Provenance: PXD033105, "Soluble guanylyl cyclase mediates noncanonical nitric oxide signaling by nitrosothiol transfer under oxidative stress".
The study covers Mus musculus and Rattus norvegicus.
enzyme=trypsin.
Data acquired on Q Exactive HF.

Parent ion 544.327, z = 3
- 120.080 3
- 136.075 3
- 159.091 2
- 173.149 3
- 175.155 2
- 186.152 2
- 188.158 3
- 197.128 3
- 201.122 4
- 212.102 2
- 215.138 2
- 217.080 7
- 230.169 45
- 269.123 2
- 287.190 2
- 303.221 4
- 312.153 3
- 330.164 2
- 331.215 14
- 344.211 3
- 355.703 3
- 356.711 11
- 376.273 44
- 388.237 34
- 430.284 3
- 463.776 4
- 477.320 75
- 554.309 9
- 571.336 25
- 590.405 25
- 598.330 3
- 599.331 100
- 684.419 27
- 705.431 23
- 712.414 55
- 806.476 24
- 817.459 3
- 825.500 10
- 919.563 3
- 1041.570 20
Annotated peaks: {"internal-LT-H2O": 197.13, "internal-PN": 212.10, "internal-LT": 215.14, "internal-TD": 217.08, "whole tag": 230.17, "internal-GPN": 269.12, "y3-NH3++": 287.19, "a1": 303.22, "internal-LTD-H2O": 312.15, "internal-LTD": 330.16, "b1": 331.22, "y4-H2O++": 344.21, "y1": 376.27, "b2": 388.24, "y2": 477.32, "a4": 571.34, "y3": 590.41, "b4": 599.33, "a5": 684.42, "y4": 705.43, "b5": 712.41, "y5": 806.48, "b6": 825.50, "y6": 919.56, "b8": 1041.57}
Candidates, best first:
1. [TMT6plex]-TGPNILTDITK[TMT6plex] (0.99)
Modifications: a TMT 6/10/11-plex tag on the N-terminus and a TMT 6/10/11-plex tag on K11
Molecular formula: C67[13C]8H129N15[15N]2O22
Matched intensity: 90%
Bonds covered: 9 of 10
Specificity: one end was not made by the enzyme
Order not fixed by the main ion series: P3-N4